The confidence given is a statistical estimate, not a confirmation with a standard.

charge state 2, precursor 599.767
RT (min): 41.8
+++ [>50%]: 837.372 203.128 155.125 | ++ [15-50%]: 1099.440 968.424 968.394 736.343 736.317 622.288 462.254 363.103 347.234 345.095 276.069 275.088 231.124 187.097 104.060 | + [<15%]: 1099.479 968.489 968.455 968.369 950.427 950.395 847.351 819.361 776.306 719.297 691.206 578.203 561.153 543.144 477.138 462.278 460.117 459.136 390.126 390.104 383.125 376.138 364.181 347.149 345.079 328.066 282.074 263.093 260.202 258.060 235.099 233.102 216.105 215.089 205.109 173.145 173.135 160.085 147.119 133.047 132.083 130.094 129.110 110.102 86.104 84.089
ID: VMMTNC[Carbamidomethyl]DSIK (confidence 99%)
PTMs: carbamidomethylation on C6
Chemical formula: C47H83N13O17S3
Explained intensity: 25%
Backbone bonds with an ion: 7 of 9
Measured neutral mass: 1197.519 Da
Order taken from the database: S8-K10
Annotated peaks:
m/z 347.23: y3
m/z 462.25: y4
m/z 622.29: y5
m/z 736.32: y6
m/z 837.37: y7
m/z 968.42: y8
m/z 1099.44: y9
m/z 719.30: y6-NH3
m/z 819.36: y7-H2O
m/z 950.40: y8-H2O
m/z 390.10: int(NC[Carbamidomethyl]D)
m/z 477.14: int(NC[Carbamidomethyl]DS)

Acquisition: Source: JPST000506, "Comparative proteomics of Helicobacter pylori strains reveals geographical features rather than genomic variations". Recorded for this sample: organism: Helicobacter pylori. The enzyme used for digestion was trypsin.